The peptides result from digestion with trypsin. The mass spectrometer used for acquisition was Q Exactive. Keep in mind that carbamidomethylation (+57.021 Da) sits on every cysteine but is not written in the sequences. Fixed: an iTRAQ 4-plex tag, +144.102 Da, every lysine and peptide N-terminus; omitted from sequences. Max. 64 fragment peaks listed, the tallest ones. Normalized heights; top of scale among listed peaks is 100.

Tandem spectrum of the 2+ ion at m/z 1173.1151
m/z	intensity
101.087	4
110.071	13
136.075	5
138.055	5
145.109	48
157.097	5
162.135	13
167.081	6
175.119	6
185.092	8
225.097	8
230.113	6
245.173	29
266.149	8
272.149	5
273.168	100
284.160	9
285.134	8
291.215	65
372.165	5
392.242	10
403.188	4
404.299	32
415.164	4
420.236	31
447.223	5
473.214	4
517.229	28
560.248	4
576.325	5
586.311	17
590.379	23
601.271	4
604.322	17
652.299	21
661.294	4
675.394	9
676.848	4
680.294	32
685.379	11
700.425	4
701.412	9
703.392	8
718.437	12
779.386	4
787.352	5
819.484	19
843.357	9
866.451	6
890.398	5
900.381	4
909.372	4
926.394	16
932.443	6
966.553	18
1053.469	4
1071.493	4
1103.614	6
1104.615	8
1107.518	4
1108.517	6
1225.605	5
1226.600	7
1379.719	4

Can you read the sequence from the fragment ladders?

The neutral mass of the precursor (m/z 1173.1151, 2+) is 2344.216 Da.

y series from the C-terminal end, starting value H2O + H+ (19.018):
y1 291.215: +272.197 = K(+144.10)
y2 404.299: +113.084 = L/I
y3 590.379: +186.080 = W
y4 718.437: +128.058 = Q
y5 819.484: +101.047 = T
y6 966.553: +147.069 = F
y7 1103.614: +137.061 = H
Subtracting the last y ion from MH+: 1241.61 = an unassigned stretch

The b series is read from the N-terminus and starts from a proton (1.007):
b1 273.168: +272.161 = Q with the terminal +144.10
b2 420.236: +147.068 = F
b4 604.322: +184.086 = a gap consistent with P + S
b5 703.392: +99.070 = V
b6 866.451: +163.059 = Y

Joining the ladders at b 866.451 and y 1103.614: 376.17 = an unassigned stretch

The steps fix QF[184.086]VY[376.17]HFTQWLK, where a mass stands for residues that they leave open. Leu and Ile weigh the same, so both are written L.

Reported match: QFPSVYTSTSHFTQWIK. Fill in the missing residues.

184.086: PS, 184.085 by calculation
376.17: TSTS, 376.159 by calculation
The peptide's calculated mass is 2344.210 Da.

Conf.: 99%
What each peak is:
110.071,immonium H
136.075,immonium Y
145.109,intact tag
157.097,internal PS-28
167.081,internal PS-18
185.092,internal PS
225.097,internal SH
230.113,internal TQ
245.173,a(1)
266.149,internal PSV-18
273.168,b(1)
284.160,internal PSV
285.134,internal HF
291.215,y(1)
372.165,internal SHF
392.242,a(2)
404.299,y(2)
420.236,b(2)
447.223,internal PSVY
473.214,internal TSHF
576.325,a(4)
586.311,b(4)-18
590.379,y(3)
604.322,b(4)
675.394,a(5)
685.379,b(5)-18
700.425,y(4)-18
701.412,y(4)-17
703.392,b(5)
718.437,y(4)
819.484,y(5)
866.451,b(6)
966.553,y(6)
1103.614,y(7)
1104.615,y(7) isotope